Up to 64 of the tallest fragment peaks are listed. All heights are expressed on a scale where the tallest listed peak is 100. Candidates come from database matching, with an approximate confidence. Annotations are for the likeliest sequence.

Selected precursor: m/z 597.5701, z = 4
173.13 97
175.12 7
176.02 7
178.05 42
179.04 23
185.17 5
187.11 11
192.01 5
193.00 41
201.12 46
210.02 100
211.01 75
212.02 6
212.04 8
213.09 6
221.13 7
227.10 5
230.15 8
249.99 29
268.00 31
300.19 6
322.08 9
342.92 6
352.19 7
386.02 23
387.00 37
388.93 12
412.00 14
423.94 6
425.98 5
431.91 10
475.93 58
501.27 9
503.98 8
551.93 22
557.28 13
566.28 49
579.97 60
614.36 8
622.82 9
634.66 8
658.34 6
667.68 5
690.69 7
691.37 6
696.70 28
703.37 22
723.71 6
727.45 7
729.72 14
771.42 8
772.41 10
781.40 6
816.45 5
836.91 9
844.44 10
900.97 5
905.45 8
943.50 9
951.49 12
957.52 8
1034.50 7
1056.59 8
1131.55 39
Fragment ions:
905.45,y7
1034.50,y8 +E
1131.55,y9 +P
566.28,y9^2
622.82,y10^2 +L
836.91,y14^2
900.97,y15^2 +K
951.49,y16^2 +T
634.66,y16^3
667.68,y17^3 +V
696.70,y18^3 +S
729.72,y19^3 +V
201.12,b2 +SL
300.19,b3 +V
557.28,y9-18^2
173.13,a2
Call: SLVSVTKEGLELPEDEEEKKK
Conf.: 99%
Mods: none | Theoretical neutral mass: 2386.2479 Da | Error: +1.4 ppm | Measured neutral mass: 2386.251 Da | Residues whose order the peaks leave open: S1-L2, E8-E11, D15-K21

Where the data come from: Species listed for the study: Homo sapiens and Mus musculus. The enzyme used for digestion was trypsin. Recorded on Q Exactive.